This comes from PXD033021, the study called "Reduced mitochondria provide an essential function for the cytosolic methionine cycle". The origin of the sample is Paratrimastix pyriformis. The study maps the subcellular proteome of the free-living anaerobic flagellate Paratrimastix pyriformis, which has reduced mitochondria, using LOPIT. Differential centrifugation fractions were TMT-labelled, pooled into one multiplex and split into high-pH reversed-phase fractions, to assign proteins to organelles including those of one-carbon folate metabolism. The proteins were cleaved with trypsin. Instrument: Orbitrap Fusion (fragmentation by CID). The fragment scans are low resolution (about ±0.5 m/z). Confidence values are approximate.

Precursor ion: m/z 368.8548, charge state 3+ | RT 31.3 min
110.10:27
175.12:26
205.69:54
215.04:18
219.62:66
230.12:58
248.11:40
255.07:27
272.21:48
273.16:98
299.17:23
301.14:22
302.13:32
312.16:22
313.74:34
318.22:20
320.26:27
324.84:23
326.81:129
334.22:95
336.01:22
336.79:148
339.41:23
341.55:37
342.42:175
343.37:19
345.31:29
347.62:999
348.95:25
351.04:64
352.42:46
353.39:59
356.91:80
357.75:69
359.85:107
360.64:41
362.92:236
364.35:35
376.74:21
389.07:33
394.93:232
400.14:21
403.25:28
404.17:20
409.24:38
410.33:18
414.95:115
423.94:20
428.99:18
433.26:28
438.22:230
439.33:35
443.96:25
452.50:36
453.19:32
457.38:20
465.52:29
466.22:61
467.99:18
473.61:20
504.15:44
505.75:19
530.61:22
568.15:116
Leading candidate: (+229.16)-AHVDM(+15.99)MR
Estimated probability: 75%
Lower-ranked matches: (+229.16)-AHVDMM(+15.99)R - 20%
The doubt is over which residue is modified.
Source protein: Ubiquitin-like domain-containing protein (PAPYR_9788, A0ABQ8U7K2) | Precursor neutral mass: 1103.543 Da
Fragment ions, assuming the first: 175.12 = y1, 453.19 = y3, 568.15 = y4, 334.22 = y5++, 301.14 = b1, 438.22 = b2, 326.81 = b4++, 273.16 = a1, 362.92 = prec-H2O+++, 110.10 = imm. H, 439.33 = b2 isotope